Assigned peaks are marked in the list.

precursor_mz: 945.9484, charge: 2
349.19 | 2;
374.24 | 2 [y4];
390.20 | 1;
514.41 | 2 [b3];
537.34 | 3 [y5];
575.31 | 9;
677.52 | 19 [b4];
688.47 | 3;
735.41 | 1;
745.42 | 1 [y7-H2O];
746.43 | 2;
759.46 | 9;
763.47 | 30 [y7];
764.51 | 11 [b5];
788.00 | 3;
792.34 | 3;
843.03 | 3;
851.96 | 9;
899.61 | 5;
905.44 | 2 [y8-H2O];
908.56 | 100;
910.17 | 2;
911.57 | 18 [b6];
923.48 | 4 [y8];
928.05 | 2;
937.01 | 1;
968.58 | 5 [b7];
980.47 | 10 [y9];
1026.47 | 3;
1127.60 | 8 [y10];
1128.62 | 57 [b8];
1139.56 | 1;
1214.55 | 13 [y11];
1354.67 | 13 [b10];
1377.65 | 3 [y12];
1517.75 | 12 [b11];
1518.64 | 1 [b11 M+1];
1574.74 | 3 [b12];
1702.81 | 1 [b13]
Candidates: {"(tmt)-GNLYSFGC(cam)PEYGQLG": "99%"}
Modified residues: a TMT 6/10/11-plex tag on the N-terminus and carbamidomethylation on C8; Calculated mass: 1889.8821 Da; Precursor error: +0.1 ppm; Explained intensity: 58%; Backbone bonds with an ion: 10 of 14; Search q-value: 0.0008; Protein match: Protein RCC2 (RCC2, Q9P258); Observed mass: 1889.882 Da; Termini: one end was not made by the enzyme

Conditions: Organism: Homo sapiens. enzyme=trypsin. For these measurements the instrument was Orbitrap Fusion Lumos and fragmentation was done by CID. Fragment m/z values are accurate only to about 0.5.